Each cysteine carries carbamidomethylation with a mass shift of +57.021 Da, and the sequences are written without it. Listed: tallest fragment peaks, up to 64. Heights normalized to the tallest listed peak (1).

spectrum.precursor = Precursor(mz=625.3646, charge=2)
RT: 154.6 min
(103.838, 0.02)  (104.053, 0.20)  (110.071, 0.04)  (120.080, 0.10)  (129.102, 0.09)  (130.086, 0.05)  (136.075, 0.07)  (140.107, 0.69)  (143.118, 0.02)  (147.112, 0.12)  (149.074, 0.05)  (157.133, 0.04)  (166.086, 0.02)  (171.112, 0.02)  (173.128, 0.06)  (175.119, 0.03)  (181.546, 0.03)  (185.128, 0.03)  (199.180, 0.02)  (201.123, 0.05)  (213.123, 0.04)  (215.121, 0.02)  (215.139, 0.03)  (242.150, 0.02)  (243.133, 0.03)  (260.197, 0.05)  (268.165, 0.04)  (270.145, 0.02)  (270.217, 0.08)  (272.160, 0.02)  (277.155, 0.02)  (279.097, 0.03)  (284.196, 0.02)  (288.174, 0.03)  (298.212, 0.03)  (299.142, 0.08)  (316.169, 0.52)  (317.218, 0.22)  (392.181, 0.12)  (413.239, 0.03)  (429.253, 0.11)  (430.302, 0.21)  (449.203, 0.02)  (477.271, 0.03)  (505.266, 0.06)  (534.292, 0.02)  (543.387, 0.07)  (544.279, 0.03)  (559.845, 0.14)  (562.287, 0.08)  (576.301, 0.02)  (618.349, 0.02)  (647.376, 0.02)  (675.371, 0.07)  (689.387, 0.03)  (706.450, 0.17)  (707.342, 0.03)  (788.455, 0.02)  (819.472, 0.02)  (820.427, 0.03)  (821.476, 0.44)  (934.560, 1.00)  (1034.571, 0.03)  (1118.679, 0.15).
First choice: MK[Propionyl]LDYILGLK (prob. 0.90)
Chemical formula: C59H100N12O15S
Calculated monoisotopic mass: 1248.7152 Da
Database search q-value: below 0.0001
Precursor neutral mass: 1248.715 Da
Order not fixed by the main ion series: none
Interpreted peaks: {"104.053": "immonium M", "129.102": "y1-H2O+", "130.086": "y1-NH3+", "136.075": "immonium Y", "143.118": "internal LG-CO", "147.112": "y1+", "171.112": "internal LG", "260.197": "y2+", "270.217": "internal K[Propionyl]L-CO", "277.155": "internal YI", "279.097": "internal DY", "284.196": "internal ILG", "288.174": "a2+", "298.212": "internal K[Propionyl]L", "299.142": "b2-NH3+", "316.169": "b2+", "317.218": "y3+", "392.181": "internal LDY", "413.239": "internal K[Propionyl]LD", "429.253": "b3+", "430.302": "y4+", "505.266": "internal LDYI", "543.387": "y5+", "544.279": "b4+", "559.845": "y9++", "576.301": "internal K[Propionyl]LDY", "706.450": "y6+", "707.342": "b5+", "820.427": "b6+", "821.476": "y7+", "934.560": "y8+", "1118.679": "y9+"}

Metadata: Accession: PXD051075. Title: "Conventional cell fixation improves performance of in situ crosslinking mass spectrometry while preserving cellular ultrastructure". The study covers Escherichia coli and Homo sapiens. Sample details: strain: A549; material: cells; treatment: no fixation; dose: 1 mM labeling reagent; time: 30 min labeling; medium: Ham's F-12K with 10% FBS. The peptides result from digestion with trypsin. Mass spectrometer: Orbitrap Eclipse. Fragmentation method: HCD.